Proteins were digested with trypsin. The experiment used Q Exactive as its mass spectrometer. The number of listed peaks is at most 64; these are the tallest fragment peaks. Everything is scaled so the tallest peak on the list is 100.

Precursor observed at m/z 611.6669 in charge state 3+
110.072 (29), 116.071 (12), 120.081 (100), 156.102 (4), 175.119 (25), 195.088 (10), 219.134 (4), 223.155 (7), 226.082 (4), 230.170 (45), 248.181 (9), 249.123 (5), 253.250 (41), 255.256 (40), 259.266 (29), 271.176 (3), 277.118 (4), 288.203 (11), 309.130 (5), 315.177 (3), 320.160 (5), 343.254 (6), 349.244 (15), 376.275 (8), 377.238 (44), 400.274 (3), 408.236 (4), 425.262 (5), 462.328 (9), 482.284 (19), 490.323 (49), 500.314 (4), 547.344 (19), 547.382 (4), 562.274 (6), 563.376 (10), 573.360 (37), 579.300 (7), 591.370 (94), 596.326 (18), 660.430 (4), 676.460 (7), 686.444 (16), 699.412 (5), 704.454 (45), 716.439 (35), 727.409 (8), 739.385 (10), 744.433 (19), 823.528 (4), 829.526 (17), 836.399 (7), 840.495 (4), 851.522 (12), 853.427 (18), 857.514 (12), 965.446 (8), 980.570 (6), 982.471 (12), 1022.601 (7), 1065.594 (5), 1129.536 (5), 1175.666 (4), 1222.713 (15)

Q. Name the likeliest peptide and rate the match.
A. [TMT6plex]-FLTLFENE[Methyl]NGHIR
ID confidence: 0.90

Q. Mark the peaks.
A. {"120.081": "Imm-F", "591.370": "b3", "490.323": "b2", "704.454": "b4", "230.170": "tag ion", "377.238": "b1", "573.360": "b3-H2O", "110.072": "Imm-H", "175.119": "y1", "482.284": "y4", "853.427": "y7", "596.326": "y5", "686.444": "b4-H2O", "349.244": "a1", "982.471": "y8", "851.522": "b5", "288.203": "y2", "739.385": "y6", "195.088": "GH internal", "563.376": "a3", "462.328": "a2", "965.446": "y8-NH3", "836.399": "y7-NH3", "676.460": "a4", "579.300": "y5-NH3", "980.570": "b6", "309.130": "NGH internal", "425.262": "y3", "1129.536": "y9", "249.123": "FE-CO internal", "277.118": "FE internal", "408.236": "y3-NH3", "823.528": "a5", "271.176": "y2-NH3"}

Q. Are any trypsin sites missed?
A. Missed sites: 0.

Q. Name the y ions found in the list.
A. y1, y2, y3, y4, y5, y6, y7, y8 and y9.